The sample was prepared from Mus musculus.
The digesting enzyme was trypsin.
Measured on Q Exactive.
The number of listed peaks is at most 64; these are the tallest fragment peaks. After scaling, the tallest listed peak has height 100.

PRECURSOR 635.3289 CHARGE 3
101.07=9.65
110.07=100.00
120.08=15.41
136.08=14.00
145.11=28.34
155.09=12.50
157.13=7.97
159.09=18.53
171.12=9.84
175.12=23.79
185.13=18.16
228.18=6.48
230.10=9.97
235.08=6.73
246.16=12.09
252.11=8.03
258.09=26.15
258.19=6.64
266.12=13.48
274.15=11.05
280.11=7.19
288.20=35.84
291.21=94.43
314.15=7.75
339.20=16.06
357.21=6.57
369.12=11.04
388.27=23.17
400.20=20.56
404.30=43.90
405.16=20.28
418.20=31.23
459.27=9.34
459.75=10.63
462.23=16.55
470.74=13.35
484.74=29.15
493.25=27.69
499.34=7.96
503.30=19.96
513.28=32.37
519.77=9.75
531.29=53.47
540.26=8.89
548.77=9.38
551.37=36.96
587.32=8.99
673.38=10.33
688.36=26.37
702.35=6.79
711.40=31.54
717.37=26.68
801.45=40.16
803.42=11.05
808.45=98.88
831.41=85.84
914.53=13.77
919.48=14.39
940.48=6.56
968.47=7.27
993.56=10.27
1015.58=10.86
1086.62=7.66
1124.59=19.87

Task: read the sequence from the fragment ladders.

From precursor m/z 635.3289 and charge 3+, the neutral mass comes to 1902.965 Da.

y ions read from the C-terminal end; the starting point is water plus a proton (19.018):
y1 291.21: +272.19 = K(+144.10)
y2 404.30: +113.09 = L/I
y3 551.37: +147.07 = F
y4 711.40: +160.03 = C(+57.02)
y5 808.45: +97.05 = P
Step from the last y ion to MH+: 1095.52 = residues left unassigned

b fragments, read from the N-terminus, starting with one proton (1.007):
b1 274.15: +273.14 = E with the terminal +144.10
b3 418.20: +144.05 = a gap that could be G + S
b4 531.29: +113.09 = L/I
b5 717.37: +186.08 = W
b6 831.41: +114.04 = N
b7 968.47: +137.06 = H

Between the cleavages of b 968.47 and y 808.45, by the precursor mass: 128.06 = Q

Sequence with mass gaps: [+144.1021]-E(144.05 Da)LWNHQPC[+57.0215]FLK[+144.1021]. L stands for leucine or isoleucine, which have the same mass.

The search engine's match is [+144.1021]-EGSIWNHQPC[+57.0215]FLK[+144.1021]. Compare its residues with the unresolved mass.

- GS: calculated 144.053, observed 144.05
The peptide's calculated mass is 1902.965 Da.

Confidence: almost certain
Ions assigned: 291.21 -> y1 +K[+144.1021] | 404.30 -> y2 +L | 551.37 -> y3 +F | 711.40 -> y4 +C[+57.0215] | 808.45 -> y5 +P | 274.15 -> b1 +[+144.1021]-E | 418.20 -> b3 +GS | 531.29 -> b4 +I | 717.37 -> b5 +W | 831.41 -> b6 +N | 968.47 -> b7 +H | 484.74 -> b7^2+ | 548.77 -> b8^2+ +Q | 919.48 -> y6-NH3 | 400.20 -> b3-H2O | 513.28 -> b4-H2O | 540.26 -> b8-NH3^2+ | 246.16 -> a1 | 503.30 -> a4 | 803.42 -> a6 | 940.48 -> a7 | 230.10 -> PC[+57.0215]-CO internal | 252.11 -> NH internal | 258.09 -> PC[+57.0215] internal | 266.12 -> HQ internal | 405.16 -> PC[+57.0215]F internal | 101.07 -> imm Q | 110.07 -> imm H | 120.08 -> imm F | 159.09 -> imm W | 145.11 -> whole tag